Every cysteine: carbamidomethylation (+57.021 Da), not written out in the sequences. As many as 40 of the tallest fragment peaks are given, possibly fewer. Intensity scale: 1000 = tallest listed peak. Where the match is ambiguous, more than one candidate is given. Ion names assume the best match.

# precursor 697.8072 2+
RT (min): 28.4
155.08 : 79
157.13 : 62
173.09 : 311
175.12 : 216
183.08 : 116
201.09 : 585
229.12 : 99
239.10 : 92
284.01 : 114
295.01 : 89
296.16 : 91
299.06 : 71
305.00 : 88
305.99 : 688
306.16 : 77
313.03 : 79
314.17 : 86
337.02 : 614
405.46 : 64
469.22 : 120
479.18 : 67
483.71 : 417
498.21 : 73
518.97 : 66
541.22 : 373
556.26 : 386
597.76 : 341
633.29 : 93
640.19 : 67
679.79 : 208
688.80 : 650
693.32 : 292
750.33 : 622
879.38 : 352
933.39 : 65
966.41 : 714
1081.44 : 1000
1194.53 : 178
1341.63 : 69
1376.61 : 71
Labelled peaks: 175.12 is y1 +R, 306.16 is y2 +M, 469.22 is y3 +Y, 556.26 is y4 +S, 693.32 is y5 +H, 750.33 is y6 +G, 879.38 is y7 +E, 966.41 is y8 +S, 483.71 is y8++, 1081.44 is y9 +D, 541.22 is y9++, 1194.53 is y10 +I, 597.76 is y10++, 633.29 is y11++ +A, 201.09 is b2 +EA, 314.17 is b3 +I, 183.08 is b2-H2O, 296.16 is b3-H2O, 173.09 is a2, 688.80 is precursor-H2O++, 229.12 is ID internal
ID: EAIDSEGHSYMR - 99%
Modified residues: none
Monoisotopic mass: 1393.5932 Da
Error: +4.7 ppm
Backbone bonds with an ion: 11 of 11
From protein: Small integral membrane protein 8 (SMIM8, Q96KF7)
Position in protein: 79-90
Measured neutral mass: 1393.600 Da

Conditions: Organism of origin: Homo sapiens. Fragmentation | HCD.